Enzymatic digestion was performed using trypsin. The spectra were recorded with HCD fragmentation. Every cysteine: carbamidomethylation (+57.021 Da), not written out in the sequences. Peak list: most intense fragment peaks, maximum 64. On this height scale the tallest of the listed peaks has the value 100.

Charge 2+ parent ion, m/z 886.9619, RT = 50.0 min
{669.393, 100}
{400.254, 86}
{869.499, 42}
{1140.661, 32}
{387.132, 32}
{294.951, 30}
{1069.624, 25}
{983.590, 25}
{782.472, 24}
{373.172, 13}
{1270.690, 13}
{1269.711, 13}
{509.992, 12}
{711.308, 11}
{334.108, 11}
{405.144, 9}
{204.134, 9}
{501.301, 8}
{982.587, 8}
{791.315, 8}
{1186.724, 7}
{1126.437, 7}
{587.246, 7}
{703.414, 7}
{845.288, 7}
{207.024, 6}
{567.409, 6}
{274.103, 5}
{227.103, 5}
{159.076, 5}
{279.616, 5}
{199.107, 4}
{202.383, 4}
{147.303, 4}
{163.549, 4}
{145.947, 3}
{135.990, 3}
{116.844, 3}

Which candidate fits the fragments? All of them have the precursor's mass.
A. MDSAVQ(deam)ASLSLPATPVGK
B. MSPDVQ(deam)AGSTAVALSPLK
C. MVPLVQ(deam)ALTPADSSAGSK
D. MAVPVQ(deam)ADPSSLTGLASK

MDSAVQ(deam)ASLSLPATPVGK (A). Looking at matched b and y ions, we get 13 for A, 0 for B, 0 for C and 0 for D.

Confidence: 99%
Identified fragments: 159.076: internal-SA; 199.107: internal-TP; 204.134: y2; 274.103: internal-DSA; 334.108: b3; 373.172: internal-DSAV; 387.132: b4-H2O; 400.254: y4; 405.144: b4; 501.301: y5; 669.393: y7; 782.472: y8; 791.315: b8; 869.499: y9; 982.587: y10; 1069.624: y11; 1140.661: y12; 1269.711: y13